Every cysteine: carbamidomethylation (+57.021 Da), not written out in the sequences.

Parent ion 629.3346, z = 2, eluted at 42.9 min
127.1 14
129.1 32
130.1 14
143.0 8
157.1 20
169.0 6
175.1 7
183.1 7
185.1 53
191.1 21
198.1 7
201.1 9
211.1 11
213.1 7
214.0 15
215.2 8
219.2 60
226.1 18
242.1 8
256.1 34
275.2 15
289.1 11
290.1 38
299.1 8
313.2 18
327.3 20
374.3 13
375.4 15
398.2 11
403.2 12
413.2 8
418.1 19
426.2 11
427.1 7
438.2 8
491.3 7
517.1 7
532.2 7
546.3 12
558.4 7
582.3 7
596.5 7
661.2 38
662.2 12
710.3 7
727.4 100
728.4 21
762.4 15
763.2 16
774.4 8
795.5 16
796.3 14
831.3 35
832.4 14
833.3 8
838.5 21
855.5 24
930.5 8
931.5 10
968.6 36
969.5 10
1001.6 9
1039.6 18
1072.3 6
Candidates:
- M[Oxidation]AALQPLVEGGR - 99%
Precursor error: -0.0 ppm
Explained intensity: 38%
Bond coverage: 8 of 11
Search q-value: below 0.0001
Protein: Acetyl-CoA acetyltransferase (MSMEG_6008, A0R4Z5)
Taxon: Mycolicibacterium smegmatis
Precursor neutral mass: 1256.655 Da
Peak identities:
127.1 14 ?
129.1 32 ?
130.1 14 ?
143.0 8 ?
157.1 20 y1-H2O
169.0 6 ?
175.1 7 y1
183.1 7 ?
185.1 53 ?
191.1 21 a2
198.1 7 ?
201.1 9 b2-H2O
211.1 11 ?
213.1 7 ?
214.0 15 ?
215.2 8 ?
219.2 60 b2
226.1 18 ?
242.1 8 ?
256.1 34 ?
275.2 15 ?
289.1 11 y3
290.1 38 b3
299.1 8 ?
313.2 18 ?
327.3 20 ?
374.3 13 ?
375.4 15 ?
398.2 11 ?
403.2 12 b4
413.2 8 ?
418.1 19 y4
426.2 11 ?
427.1 7 ?
438.2 8 ?
491.3 7 ?
517.1 7 y5
532.2 7 ?
546.3 12 ?
558.4 7 ?
582.3 7 ?
596.5 7 ?
661.2 38 ?
662.2 12 ?
710.3 7 ?
727.4 100 y7
728.4 21 y7 iso1
762.4 15 ?
763.2 16 ?
774.4 8 ?
795.5 16 ?
796.3 14 ?
831.3 35 ?
832.4 14 ?
833.3 8 ?
838.5 21 ?
855.5 24 y8
930.5 8 ?
931.5 10 ?
968.6 36 y9
969.5 10 ?
1001.6 9 ?
1039.6 18 y10
1072.3 6 ?

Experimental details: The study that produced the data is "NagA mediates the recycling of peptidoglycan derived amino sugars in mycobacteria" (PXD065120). Sample species: Mycolicibacterium smegmatis. The sample: material: whole cells; medium: Middlebrook 7H9; time: mid-exponential phase (OD600 0.8); genotype: nagA deletion mutant. The proteins underwent trypsin digestion. For these measurements the instrument was Orbitrap Fusion. Fragment masses are of low resolution, good to about 0.5 m/z.